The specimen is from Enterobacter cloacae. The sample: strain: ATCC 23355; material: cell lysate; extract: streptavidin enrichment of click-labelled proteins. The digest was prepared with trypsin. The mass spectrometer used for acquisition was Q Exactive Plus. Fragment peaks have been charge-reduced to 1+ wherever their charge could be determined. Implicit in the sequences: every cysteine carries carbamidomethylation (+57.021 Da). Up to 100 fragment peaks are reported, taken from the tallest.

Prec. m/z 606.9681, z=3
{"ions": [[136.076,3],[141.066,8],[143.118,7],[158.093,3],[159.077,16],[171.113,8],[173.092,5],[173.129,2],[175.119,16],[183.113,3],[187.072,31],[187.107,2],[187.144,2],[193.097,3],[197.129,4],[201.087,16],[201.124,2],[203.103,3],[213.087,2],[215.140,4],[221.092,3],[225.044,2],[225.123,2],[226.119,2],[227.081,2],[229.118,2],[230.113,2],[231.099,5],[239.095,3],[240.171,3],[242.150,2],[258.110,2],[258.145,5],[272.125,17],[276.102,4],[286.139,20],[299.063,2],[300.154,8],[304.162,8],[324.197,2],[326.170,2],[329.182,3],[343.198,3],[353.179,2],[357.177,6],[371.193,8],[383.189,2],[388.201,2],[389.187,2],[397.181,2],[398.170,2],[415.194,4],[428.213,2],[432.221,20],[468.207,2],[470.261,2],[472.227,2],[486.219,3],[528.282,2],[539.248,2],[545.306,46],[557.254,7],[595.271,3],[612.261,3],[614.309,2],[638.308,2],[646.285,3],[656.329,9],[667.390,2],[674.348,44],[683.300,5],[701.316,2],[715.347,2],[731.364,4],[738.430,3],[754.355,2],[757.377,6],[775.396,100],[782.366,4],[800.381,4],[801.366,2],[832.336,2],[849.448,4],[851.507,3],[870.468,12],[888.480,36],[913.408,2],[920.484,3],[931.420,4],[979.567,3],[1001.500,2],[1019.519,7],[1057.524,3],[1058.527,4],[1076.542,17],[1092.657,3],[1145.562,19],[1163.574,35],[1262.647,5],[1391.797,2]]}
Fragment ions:
143.118	VA-CO internal
158.093	y1-NH3
159.077	a2
171.113	VA internal
173.092	AE-CO internal
175.119	y1
187.072	b2
187.107	VS internal
187.144	LT-CO internal
197.129	LT-H2O internal
201.087	AE internal
201.124	EV-CO internal
203.103	TE-CO internal
213.087	TE-H2O internal
215.140	LT internal
229.118	EV internal
230.113	QE-CO internal
231.099	TE internal
242.150	LQ internal
258.110	QE internal
258.145	a3
272.125	AEA internal
276.102	SGM internal
286.139	b3
300.154	EVA internal
304.162	y2
329.182	a4
353.179	ELQ-H2O internal
357.177	b4
371.193	ELQ internal
388.201	y6++
389.187	SGML internal
415.194	y3-NH3
432.221	y3
468.207	b5-H2O
486.219	b5
528.282	y4-NH3
539.248	b6-H2O
545.306	y4
557.254	b6
656.329	b7
674.348	y5
775.396	y6
782.366	b9-H2O
800.381	b9
870.468	y7-H2O
888.480	y7
913.408	b10-H2O
931.420	b10
1001.500	y8-H2O
1019.519	y8
1058.527	y9-H2O
1076.542	y9
1145.562	b12
1163.574	y10
1262.647	y11
Assignment: GEVAEAVSGMLTELQER - 99%
Mods: none; Formula: C75H127N21O29S; Calculated monoisotopic mass: 1817.8829 Da; Explained intensity: 84%; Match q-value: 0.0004; Measured neutral mass: 1817.882 Da; Residues whose order the peaks leave open: G1-E2